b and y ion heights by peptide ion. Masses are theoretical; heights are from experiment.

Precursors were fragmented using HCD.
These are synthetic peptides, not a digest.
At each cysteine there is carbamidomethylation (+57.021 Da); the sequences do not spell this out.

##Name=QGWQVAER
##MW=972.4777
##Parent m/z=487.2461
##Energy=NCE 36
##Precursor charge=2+
idx & m/z (Th) & rel_int & label \\
1 & 474.267 & 999 & y4+ \\
2 & 375.199 & 940 & y3+ \\
3 & 602.326 & 734 & y5+ \\
4 & 175.119 & 698 & y1+ \\
5 & 788.405 & 530 & y6+ \\
6 & 845.426 & 343 & y7+ \\
7 & 372.167 & 240 & b3+ \\
8 & 304.162 & 191 & y2+ \\
9 & 186.087 & 129 & b2+ \\
10 & 799.373 & 7 & b7+ \\

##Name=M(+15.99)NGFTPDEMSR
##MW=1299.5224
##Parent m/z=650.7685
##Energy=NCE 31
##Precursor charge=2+
idx & m/z (Th) & rel_int & label \\
1 & 734.314 & 999 & y6+ \\
2 & 835.361 & 441 & y7+ \\
3 & 1039.451 & 322 & y9+ \\
4 & 262.086 & 286 & b2+ \\
5 & 982.430 & 216 & y8+ \\
6 & 522.234 & 178 & y4+ \\
7 & 319.107 & 150 & b3+ \\
8 & 367.661 & 80 & y6++ \\
9 & 1153.494 & 80 & y10+ \\
10 & 637.261 & 56 & y5+ \\
11 & 393.191 & 52 & y3+ \\
12 & 175.119 & 39 & y1+ \\
13 & 262.151 & 35 & y2+ \\
14 & 466.175 & 32 & b4+ \\
15 & 418.184 & 25 & y7++ \\
16 & 567.223 & 19 & b5+ \\

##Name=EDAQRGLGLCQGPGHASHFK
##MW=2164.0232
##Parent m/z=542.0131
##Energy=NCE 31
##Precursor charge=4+
idx & m/z (Th) & rel_int & label \\
1 & 613.280 & 999 & y11++ \\
2 & 698.333 & 576 & y13++ \\
3 & 469.236 & 528 & y9++ \\
4 & 937.464 & 352 & y9+ \\
5 & 640.992 & 300 & y18+++ \\
6 & 880.442 & 271 & y8+ \\
7 & 294.181 & 269 & y2+ \\
8 & 533.265 & 228 & y10++ \\
9 & 589.309 & 211 & y5+ \\
10 & 679.334 & 204 & y19+++ \\
11 & 440.725 & 195 & y8++ \\
12 & 409.189 & 176 & y11+++ \\
13 & 669.822 & 160 & y12++ \\
14 & 574.627 & 160 & y16+++ \\
15 & 617.313 & 152 & y17+++ \\
16 & 147.113 & 149 & y1+ \\
17 & 518.272 & 136 & y4+ \\
18 & 783.386 & 124 & y15++ \\
19 & 783.390 & 124 & y7+ \\
20 & 726.368 & 121 & y6+ \\
21 & 363.688 & 105 & y6++ \\
22 & 550.761 & 103 & b10++ \\
23 & 827.401 & 93 & b8+ \\
24 & 431.240 & 89 & y3+ \\
25 & 245.077 & 83 & b2+ \\
26 & 614.791 & 72 & b11++ \\
27 & 940.485 & 43 & b9+ \\
28 & 770.379 & 37 & b7+ \\
29 & 673.646 & 35 & b19+++ \\
30 & 446.884 & 35 & y12+++ \\
31 & 657.295 & 34 & b6+ \\
32 & 1065.522 & 21 & y10+ \\
33 & 1225.553 & 16 & y11+ \\
34 & 754.875 & 15 & y14++ \\
35 & 392.198 & 12 & y7++ \\

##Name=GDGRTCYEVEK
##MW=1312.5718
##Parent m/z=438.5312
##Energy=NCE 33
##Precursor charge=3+
idx & m/z (Th) & rel_int & label \\
1 & 571.269 & 999 & y9++ \\
2 & 147.113 & 482 & y1+ \\
3 & 375.224 & 411 & y3+ \\
4 & 276.155 & 367 & y2+ \\
5 & 504.266 & 351 & y4+ \\
6 & 667.330 & 264 & y5+ \\
7 & 173.056 & 223 & b2+ \\
8 & 628.782 & 152 & y10++ \\
9 & 647.257 & 112 & b6+ \\
10 & 386.178 & 63 & b4+ \\
11 & 939.362 & 50 & b8+ \\
12 & 827.360 & 43 & y6+ \\
13 & 810.320 & 28 & b7+ \\
14 & 542.758 & 28 & y8++ \\
15 & 324.132 & 17 & b6++ \\
16 & 928.408 & 16 & y7+ \\
17 & 334.169 & 15 & y5++ \\